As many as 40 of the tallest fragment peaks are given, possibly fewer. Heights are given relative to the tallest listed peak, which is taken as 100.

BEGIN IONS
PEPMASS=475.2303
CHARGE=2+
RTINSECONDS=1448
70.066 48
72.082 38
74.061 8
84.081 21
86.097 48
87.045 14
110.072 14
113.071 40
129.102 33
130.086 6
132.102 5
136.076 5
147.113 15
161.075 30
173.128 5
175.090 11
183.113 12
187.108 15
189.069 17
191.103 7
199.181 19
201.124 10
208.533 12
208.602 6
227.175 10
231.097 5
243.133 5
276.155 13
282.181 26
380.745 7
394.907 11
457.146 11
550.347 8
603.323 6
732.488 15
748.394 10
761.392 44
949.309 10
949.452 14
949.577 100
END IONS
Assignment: GMASHTFAK (90%)
Modified residues: none; Molecular formula: C41H64N12O12S; Calculated monoisotopic mass: 948.4487 Da; Explained intensity: 30%; Neutral mass: 948.446 Da; Residues whose order the peaks leave open: G1-M2, A3-S4, H5-A8
Peaks accounted for:
immonium T: 74.06
immonium K-NH3: 84.08
immonium H: 110.07
y1-H2O: 129.10
y1-NH3: 130.09
y1: 147.11
a2: 161.08
b2: 189.07
y2-NH3: 201.12
y5: 603.32
y7: 761.39
precursor: 949.45

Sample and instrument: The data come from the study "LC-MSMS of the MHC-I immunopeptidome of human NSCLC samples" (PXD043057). Sample origin: Homo sapiens. The sample: material: lung tumor tissue; clinical group: non-small cell lung carcinoma; extract: MHC class I immunoprecipitation (W6/32), eluted peptides. No digest: the peptides were measured without adding a protease. The data come from orbitrap.